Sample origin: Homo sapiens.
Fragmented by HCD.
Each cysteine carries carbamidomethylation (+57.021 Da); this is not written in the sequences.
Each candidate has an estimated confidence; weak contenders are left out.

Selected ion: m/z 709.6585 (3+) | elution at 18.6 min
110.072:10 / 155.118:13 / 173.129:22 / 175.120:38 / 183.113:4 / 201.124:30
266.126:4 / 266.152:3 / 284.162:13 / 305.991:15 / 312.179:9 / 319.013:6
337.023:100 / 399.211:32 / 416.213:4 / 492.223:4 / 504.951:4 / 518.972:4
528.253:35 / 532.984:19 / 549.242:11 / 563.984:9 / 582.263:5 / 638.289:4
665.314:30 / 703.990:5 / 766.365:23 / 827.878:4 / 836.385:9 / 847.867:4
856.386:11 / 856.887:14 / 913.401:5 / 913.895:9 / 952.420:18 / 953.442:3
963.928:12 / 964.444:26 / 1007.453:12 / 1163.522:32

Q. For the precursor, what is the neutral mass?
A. The calculation (m/z − 1.00728) × 3 returns 2125.954 Da.

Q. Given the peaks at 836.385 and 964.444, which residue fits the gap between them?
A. Observed 128.059, residue mass 128.059, matched to glutamine (Q).

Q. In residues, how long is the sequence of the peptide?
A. Residues: 19.

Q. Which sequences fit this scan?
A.
#1 ISTNGPEHQPNGETHESHR (prob. 0.99)

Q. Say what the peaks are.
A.
mz,ion
175.120,y1 +R
312.179,y2 +H
399.211,y3 +S
528.253,y4 +E
665.314,y5 +H
766.365,y6 +T
952.420,y8 +GE
1163.522,y10 +PN
582.263,y10^2+
827.878,y14^2+
856.386,y15^2+ +G
913.401,y16^2+ +N
963.928,y17^2+ +T
1007.453,y18^2+ +S
201.124,b2 +IS
416.213,b4 +TN
836.385,b8
964.444,b9 +Q
847.867,y15-NH3^2+
183.113,b2-H2O
284.162,b3-H2O
173.129,a2
703.990,parent-NH3^3+
266.126,int HQ
492.223,int PEHQ
110.072,immonium H
856.887,y15^2+ 13C
913.895,y16^2+ 13C